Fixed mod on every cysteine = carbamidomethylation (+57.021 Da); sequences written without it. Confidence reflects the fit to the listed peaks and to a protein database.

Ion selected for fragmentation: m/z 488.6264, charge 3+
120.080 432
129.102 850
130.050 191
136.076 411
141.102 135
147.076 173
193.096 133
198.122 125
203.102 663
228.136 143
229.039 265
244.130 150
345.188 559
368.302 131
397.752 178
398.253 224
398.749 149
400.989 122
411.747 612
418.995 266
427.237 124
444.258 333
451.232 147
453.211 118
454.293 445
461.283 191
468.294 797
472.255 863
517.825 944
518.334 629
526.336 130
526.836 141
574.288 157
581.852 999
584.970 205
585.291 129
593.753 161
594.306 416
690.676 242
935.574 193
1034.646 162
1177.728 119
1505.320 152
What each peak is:
y2: 203.102
b4-H2O++: 228.136
internal TSR: 345.188
b7++: 411.747
b8++: 468.294
b9++: 517.825
b10++: 581.852
b8: 935.574
b9: 1034.646
Rank 1: KTSRVHLIVQVSP
Confidence in the match: good
PTMs: none
Elemental formula: C65H114N20O18
Intensity explained: 37%

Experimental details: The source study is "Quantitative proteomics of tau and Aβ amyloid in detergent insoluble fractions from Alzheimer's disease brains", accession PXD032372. Biological source: Homo sapiens. Conditions of this sample: material: frontal cortex; clinical group: Alzheimer's disease. Cleaved with Lys-N. Mass spectrometer: Orbitrap Eclipse. Fragmentation method: HCD.